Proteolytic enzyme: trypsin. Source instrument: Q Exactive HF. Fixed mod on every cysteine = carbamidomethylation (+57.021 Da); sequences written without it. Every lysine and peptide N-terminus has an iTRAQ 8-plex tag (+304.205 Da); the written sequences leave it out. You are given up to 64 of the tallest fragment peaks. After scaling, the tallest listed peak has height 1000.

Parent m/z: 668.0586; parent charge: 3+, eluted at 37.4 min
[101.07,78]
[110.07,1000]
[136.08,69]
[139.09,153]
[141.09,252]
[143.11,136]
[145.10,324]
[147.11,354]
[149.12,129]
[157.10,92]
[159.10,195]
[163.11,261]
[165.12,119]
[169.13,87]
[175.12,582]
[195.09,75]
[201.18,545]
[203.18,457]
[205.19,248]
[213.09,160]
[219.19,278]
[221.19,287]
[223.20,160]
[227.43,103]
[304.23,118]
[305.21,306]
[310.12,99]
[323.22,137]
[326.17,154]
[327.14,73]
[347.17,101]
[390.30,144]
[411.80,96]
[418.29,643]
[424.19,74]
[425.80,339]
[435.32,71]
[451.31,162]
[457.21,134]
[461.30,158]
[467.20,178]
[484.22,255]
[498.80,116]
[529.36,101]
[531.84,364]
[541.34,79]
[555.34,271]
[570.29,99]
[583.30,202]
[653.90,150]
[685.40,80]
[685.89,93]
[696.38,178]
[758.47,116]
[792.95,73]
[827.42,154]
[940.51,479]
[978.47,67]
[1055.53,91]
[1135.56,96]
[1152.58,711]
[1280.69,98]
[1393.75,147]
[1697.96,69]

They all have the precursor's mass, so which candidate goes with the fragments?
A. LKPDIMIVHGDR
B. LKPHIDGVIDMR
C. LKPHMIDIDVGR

Selected: A, LKPDIMIVHGDR.

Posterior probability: 0.99
Annotation: y1 175.12 | y3 347.17 | y4 484.22 | y5 583.30 | y6 696.38 | y7 827.42 | y8 940.51 | y9 1055.53 | y10 1152.58 | y11(2+) 792.95 | b1 418.29 | b2(2+) 425.80 | b4(2+) 531.84 | b6(2+) 653.90 | y4-NH3 467.20 | y10-NH3 1135.56 | a1 390.30 | int. HG 195.09 | int. PD 213.09 | int. HGD 310.12 | int. PDI 326.17 | int. PDIM 457.21 | int. PDIMI 570.29 | int. KPDI 758.47 | H immonium 110.07